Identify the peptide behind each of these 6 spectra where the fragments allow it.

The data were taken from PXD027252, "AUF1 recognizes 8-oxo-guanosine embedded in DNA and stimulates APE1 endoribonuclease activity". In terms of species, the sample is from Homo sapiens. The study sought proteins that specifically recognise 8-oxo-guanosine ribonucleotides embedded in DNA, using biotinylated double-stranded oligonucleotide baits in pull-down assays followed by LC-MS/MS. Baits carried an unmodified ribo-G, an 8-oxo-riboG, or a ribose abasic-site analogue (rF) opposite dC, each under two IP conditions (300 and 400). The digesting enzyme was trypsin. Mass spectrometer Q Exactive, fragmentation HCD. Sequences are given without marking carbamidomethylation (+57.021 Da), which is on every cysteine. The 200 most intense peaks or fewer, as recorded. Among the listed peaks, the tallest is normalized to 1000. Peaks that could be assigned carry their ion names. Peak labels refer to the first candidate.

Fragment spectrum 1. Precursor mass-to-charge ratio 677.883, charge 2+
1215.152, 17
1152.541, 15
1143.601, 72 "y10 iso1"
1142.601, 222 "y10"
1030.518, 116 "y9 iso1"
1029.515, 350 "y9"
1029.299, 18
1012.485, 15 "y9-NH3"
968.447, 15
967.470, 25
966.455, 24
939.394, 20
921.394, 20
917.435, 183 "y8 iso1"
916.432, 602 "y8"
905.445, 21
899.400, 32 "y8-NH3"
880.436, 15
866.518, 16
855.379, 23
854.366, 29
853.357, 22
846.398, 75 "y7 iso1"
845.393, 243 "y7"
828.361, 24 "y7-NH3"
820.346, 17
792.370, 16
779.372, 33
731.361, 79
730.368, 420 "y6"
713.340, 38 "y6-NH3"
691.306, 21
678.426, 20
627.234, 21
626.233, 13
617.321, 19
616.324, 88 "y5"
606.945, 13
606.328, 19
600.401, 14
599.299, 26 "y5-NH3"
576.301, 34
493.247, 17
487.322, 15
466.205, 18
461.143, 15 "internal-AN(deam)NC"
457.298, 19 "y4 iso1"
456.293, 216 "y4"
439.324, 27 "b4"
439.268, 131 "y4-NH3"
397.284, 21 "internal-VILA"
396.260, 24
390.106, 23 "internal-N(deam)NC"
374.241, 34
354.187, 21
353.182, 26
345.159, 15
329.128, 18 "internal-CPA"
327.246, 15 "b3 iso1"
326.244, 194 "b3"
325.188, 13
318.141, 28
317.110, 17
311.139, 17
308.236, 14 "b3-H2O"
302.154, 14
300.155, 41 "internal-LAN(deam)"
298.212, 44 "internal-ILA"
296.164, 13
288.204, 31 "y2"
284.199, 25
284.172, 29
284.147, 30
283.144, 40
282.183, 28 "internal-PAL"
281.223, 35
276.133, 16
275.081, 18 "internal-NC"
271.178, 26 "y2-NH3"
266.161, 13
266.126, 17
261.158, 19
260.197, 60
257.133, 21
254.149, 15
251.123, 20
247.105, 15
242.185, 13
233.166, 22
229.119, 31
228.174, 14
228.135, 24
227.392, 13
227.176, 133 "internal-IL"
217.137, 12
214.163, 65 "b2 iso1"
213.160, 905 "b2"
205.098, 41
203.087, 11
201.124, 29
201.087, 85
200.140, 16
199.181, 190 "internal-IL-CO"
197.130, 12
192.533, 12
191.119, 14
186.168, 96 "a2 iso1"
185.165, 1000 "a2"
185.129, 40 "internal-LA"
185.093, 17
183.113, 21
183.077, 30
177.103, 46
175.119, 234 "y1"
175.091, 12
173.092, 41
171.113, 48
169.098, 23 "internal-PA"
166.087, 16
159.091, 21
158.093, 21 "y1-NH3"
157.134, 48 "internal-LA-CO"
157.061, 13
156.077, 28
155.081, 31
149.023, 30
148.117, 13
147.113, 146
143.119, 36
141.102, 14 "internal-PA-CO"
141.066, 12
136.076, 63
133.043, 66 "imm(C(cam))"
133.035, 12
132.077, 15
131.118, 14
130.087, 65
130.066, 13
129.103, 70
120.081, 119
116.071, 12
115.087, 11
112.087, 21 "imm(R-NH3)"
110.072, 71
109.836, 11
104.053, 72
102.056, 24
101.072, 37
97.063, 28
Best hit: LVILAN(deam)NCPALR (prob. 95%)
Theoretical neutral mass: 1353.7439 Da | Share of listed intensity explained: 69% | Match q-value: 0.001 | Protein match: Large ribosomal subunit protein eL30 (RPL30, P62888) | Species: Homo sapiens | Residues whose order the peaks leave open: L1-V2, P9-A10

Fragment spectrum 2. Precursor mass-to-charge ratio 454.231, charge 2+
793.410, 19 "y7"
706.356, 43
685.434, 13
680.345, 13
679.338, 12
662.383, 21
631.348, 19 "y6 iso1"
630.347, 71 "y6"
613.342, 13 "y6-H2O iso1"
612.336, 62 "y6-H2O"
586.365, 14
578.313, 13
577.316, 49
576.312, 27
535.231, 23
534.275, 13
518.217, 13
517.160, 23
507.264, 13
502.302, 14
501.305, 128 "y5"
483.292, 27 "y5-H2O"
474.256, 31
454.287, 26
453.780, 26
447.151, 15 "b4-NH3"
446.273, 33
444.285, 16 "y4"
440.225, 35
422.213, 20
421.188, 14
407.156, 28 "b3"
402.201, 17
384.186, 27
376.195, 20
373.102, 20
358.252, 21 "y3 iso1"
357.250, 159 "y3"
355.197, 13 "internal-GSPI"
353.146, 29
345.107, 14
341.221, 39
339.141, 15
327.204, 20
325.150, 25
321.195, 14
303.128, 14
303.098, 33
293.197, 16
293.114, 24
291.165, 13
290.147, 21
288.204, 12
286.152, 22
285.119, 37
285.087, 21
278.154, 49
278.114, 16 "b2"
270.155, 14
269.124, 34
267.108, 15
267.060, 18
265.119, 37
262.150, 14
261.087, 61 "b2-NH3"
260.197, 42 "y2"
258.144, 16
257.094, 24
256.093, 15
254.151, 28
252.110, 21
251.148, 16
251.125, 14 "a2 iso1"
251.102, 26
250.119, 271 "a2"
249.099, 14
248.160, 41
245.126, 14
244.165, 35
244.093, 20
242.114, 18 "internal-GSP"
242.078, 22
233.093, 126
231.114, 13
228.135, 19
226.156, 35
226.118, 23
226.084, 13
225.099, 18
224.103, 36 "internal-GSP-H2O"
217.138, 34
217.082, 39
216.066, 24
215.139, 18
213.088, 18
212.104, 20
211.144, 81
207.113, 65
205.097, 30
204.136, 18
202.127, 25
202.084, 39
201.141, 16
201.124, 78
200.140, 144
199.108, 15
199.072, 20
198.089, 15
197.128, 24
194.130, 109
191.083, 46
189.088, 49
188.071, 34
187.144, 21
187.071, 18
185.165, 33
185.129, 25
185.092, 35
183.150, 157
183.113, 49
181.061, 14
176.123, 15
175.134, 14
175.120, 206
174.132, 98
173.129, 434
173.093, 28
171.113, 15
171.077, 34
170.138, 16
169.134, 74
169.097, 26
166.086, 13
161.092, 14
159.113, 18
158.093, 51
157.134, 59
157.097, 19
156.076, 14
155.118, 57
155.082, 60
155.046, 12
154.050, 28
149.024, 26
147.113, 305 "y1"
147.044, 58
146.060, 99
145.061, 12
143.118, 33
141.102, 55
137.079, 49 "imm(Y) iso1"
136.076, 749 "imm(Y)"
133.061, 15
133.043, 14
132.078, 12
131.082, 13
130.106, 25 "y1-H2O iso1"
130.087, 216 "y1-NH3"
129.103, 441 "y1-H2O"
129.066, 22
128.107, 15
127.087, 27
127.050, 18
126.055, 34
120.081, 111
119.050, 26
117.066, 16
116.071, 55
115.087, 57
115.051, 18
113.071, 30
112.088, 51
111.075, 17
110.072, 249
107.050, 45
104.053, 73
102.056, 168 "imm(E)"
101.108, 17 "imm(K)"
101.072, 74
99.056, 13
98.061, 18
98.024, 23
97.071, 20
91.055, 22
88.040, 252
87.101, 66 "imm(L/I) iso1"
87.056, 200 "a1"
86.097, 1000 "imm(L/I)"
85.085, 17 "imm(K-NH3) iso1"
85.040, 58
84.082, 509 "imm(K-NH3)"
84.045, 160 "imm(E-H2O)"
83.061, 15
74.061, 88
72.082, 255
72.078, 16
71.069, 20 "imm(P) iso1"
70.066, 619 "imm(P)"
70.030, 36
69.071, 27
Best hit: NYEGSPIK (prob. 75%)

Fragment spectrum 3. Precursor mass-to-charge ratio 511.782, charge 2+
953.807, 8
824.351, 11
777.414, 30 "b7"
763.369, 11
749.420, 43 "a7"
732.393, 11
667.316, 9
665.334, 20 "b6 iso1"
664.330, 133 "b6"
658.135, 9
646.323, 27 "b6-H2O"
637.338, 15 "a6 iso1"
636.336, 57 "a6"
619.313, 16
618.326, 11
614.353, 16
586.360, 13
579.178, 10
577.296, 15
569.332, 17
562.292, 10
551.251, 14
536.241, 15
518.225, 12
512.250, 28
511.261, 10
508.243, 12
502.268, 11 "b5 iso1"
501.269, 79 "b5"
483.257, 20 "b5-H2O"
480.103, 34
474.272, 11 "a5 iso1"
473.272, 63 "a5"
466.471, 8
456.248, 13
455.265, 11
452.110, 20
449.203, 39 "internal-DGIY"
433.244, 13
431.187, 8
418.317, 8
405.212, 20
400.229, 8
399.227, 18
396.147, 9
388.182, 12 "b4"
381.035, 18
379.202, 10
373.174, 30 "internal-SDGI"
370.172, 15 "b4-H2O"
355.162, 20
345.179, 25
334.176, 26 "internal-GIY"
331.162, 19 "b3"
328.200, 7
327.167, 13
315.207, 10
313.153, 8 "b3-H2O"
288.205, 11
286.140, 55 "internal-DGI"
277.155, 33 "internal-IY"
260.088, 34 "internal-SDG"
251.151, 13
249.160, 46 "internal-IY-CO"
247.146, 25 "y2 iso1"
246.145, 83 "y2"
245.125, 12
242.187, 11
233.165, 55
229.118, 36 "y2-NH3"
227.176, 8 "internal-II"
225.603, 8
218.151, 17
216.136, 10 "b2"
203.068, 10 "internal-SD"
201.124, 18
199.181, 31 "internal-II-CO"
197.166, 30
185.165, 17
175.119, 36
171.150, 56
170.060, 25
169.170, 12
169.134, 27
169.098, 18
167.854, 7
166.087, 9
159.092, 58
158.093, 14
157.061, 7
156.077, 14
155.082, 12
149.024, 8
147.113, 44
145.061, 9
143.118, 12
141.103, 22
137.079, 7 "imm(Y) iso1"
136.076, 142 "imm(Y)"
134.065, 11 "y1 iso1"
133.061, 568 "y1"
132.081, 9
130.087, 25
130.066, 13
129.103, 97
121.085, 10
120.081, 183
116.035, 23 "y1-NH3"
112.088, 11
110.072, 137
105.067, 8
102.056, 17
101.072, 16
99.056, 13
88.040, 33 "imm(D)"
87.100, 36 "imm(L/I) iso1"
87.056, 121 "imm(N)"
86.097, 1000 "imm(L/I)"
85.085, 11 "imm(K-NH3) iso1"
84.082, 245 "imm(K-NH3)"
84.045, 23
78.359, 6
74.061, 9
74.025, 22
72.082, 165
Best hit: KSDGIYIIN (prob. 99%)
Theoretical neutral mass: 1021.5444 Da | Share of listed intensity explained: 63% | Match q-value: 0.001 | Termini: one end was not made by the enzyme | Residues whose order the peaks leave open: K1-S2

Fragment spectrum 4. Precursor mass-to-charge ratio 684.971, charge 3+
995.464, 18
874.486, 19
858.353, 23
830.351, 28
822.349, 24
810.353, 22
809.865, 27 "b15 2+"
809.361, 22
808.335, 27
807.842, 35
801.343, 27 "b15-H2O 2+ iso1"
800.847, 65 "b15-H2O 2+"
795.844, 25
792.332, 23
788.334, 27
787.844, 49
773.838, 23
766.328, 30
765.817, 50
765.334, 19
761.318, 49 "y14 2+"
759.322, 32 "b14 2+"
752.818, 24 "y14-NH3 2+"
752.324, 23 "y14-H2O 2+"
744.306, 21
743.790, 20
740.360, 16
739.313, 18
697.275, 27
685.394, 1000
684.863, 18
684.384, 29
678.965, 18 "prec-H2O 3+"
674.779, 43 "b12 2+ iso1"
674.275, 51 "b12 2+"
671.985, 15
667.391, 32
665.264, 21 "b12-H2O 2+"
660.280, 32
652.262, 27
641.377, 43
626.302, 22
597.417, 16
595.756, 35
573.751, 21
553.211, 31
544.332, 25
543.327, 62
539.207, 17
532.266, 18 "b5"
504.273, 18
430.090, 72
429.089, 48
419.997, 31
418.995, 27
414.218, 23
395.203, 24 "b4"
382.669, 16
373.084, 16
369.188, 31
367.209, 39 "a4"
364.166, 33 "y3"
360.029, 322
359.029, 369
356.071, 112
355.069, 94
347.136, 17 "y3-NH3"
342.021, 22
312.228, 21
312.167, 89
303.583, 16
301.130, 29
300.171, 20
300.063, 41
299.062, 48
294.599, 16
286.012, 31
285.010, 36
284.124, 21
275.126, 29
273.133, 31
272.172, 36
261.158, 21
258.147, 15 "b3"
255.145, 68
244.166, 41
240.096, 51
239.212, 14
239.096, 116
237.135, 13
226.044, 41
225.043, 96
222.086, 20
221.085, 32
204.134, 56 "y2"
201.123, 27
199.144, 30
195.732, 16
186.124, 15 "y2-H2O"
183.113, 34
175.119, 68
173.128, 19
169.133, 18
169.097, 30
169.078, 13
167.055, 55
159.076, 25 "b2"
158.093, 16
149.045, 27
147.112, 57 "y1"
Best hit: TGVHHYSGNNIELGTACGK, carrying a calcium ion in place of two protons (+37.947 Da) at an undetermined site (prob. 90%)
Protein match: Large ribosomal subunit protein eL30 (RPL30, P62888) | Species: Homo sapiens

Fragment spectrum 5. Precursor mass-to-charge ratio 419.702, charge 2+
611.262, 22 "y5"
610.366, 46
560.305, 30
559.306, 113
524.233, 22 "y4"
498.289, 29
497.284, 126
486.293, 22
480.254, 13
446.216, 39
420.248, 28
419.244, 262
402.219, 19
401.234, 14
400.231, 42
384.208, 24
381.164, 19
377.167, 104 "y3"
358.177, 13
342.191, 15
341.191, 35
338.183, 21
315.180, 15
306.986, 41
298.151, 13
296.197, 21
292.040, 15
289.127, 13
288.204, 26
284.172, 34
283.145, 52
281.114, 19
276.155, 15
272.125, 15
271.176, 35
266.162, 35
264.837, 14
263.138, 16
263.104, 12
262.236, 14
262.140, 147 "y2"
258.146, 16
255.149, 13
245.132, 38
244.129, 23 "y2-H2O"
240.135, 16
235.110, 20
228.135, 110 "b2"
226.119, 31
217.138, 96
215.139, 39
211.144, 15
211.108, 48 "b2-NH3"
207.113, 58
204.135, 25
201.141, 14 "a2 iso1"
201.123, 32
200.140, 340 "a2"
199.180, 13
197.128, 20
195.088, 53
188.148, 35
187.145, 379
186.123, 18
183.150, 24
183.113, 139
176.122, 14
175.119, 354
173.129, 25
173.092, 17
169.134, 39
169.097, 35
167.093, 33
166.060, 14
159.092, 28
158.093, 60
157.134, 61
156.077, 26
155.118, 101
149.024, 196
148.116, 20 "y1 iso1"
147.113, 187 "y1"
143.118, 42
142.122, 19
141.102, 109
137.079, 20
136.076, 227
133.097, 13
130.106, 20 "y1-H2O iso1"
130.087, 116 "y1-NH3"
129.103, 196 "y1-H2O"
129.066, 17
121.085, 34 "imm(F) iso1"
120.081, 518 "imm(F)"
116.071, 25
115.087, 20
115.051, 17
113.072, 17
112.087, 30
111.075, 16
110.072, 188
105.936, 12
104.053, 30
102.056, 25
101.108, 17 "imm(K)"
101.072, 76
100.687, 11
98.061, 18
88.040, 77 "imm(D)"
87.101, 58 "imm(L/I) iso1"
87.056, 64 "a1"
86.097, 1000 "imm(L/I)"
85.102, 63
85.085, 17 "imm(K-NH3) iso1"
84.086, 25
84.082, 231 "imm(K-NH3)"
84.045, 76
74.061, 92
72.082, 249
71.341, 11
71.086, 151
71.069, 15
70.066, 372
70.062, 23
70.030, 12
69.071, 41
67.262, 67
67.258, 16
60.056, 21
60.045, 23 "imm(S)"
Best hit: NISFN(deam)DK (prob. 75%)

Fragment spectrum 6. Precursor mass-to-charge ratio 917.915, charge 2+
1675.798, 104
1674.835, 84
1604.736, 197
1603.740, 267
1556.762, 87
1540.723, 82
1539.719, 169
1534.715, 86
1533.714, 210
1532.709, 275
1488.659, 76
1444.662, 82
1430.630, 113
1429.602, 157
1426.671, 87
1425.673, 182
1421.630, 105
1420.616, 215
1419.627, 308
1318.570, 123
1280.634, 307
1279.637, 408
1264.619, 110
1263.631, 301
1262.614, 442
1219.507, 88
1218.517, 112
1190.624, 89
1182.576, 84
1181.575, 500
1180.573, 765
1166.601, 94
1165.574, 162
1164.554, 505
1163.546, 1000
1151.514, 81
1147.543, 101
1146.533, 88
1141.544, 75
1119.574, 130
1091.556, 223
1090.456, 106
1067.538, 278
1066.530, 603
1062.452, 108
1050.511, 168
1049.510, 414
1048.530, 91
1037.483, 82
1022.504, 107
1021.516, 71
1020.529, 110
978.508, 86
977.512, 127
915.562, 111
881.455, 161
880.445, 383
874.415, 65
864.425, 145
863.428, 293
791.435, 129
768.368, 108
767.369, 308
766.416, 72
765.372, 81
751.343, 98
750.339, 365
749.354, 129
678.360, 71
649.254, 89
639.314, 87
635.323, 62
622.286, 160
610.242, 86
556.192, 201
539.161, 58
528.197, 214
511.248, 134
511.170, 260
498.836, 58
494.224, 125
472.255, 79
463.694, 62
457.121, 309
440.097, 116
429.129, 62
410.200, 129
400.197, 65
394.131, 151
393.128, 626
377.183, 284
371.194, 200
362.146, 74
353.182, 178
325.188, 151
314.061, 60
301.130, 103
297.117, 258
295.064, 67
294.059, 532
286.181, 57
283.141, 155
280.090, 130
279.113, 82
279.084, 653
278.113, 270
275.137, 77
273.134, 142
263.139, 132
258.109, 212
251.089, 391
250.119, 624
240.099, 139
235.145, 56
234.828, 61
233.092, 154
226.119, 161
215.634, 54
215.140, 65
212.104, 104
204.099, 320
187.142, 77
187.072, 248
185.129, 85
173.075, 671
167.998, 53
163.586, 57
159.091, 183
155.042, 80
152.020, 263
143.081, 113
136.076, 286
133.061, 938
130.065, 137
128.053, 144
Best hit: none found